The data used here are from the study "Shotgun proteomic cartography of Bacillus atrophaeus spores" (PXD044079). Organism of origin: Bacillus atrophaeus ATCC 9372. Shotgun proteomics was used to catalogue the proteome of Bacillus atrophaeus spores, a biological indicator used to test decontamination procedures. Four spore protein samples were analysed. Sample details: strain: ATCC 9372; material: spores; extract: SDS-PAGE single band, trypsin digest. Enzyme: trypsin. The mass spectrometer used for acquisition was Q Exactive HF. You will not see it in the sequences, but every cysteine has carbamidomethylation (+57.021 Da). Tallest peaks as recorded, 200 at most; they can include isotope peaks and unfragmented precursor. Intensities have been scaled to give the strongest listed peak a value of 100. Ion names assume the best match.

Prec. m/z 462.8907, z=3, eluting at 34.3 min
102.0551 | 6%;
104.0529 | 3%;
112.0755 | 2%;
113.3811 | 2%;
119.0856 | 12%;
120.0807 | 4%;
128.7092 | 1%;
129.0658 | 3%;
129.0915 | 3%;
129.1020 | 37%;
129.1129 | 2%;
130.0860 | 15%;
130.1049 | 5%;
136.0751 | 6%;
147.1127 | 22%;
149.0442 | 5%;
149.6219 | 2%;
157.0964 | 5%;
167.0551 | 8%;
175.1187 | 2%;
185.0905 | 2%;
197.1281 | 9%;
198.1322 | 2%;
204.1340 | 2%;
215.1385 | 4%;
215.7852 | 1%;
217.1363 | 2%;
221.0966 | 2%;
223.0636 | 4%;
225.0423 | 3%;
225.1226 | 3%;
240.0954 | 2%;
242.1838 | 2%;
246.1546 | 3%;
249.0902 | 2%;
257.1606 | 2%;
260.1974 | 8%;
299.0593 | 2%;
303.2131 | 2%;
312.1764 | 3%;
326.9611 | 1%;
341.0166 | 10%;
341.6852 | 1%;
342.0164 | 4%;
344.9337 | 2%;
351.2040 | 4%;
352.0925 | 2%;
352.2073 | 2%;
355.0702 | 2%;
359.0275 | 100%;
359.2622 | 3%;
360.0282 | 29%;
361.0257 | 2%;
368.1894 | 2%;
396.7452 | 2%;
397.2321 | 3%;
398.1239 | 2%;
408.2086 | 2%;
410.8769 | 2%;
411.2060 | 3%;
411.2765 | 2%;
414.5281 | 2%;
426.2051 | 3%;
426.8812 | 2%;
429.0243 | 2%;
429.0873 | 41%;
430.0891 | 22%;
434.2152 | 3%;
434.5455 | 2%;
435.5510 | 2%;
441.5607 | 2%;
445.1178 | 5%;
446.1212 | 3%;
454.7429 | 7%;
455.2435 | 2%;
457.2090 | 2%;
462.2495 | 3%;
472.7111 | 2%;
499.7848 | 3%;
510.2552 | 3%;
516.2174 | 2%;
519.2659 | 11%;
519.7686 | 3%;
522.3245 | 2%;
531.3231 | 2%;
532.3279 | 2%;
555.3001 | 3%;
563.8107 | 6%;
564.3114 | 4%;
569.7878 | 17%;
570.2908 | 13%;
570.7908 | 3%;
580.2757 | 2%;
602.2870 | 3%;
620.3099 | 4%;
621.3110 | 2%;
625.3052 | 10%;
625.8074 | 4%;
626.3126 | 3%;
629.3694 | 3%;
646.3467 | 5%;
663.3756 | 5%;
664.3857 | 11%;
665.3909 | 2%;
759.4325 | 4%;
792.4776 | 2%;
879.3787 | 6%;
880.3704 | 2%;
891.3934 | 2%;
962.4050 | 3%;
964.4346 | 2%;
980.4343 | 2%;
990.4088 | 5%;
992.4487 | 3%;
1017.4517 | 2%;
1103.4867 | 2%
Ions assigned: 147.1127: y1, 260.1974: y2, 359.2622: y3, 522.3245: y4, 397.2321: y6^2, 454.7429: y7^2, 519.2659: y8^2, 569.7878: y9^2, 620.3099: y10^2, 249.0902: b2, 129.1020: y1-H2O, 130.0860: y1-NH3, 242.1838: y2-H2O, 510.2552: y8-H2O^2, 185.0905: b2-CH4SO, 221.0966: a2, 457.2090: p-NH3^3, 102.0551: immonium E, 104.0529: immonium M, 129.1129: immonium R, 136.0751: immonium Y, 130.1049: y1-H2O 13C, 455.2435: y7^2 13C, 519.7686: y8^2 13C, 570.2908: y9^2 13C, 570.7908: y9^2 13C2
Best hit: M[Oxidation]TTEDRDYVIK
Certainty: secure
Mods: oxidation on M1 | Formula: C58H95N15O22S | Matched intensity: 29% | Cleavages seen: 9 of 10 | Observed mass: 1385.650 Da | Stretches of unproven order: R6-D7